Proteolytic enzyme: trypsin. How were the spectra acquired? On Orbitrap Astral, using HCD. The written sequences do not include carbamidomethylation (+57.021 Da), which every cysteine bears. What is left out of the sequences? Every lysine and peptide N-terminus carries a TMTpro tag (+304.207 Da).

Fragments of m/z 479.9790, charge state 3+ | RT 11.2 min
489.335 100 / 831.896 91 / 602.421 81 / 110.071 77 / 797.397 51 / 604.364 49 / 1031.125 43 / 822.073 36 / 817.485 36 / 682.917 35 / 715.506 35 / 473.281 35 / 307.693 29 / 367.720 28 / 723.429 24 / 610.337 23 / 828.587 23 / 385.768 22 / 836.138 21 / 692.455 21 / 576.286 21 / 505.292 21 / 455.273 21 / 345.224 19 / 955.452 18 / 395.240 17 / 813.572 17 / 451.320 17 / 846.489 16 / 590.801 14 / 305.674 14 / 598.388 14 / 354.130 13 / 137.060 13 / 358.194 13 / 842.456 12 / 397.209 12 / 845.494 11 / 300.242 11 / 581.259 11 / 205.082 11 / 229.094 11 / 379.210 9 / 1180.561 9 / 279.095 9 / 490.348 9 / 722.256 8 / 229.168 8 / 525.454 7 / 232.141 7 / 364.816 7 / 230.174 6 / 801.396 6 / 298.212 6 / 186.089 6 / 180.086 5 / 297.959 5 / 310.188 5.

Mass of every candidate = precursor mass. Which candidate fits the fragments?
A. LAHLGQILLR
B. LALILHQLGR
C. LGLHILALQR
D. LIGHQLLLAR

B
Looking at matched b and y ions, we get 1 for A, 10 for B, 0 for C and 0 for D.

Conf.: 99%
Labelled peaks: {"b2+": 489.335, "b3+": 602.421, "Imm-H": 110.071, "b4+": 715.506, "y4+": 473.281, "y6+": 723.429, "y5+": 610.337, "b5+": 828.587, "y4-H2O+": 455.273, "y3+": 345.224, "y5++": 305.674, "int LHQ": 379.210, "y2+": 232.141, "int ALI": 298.212}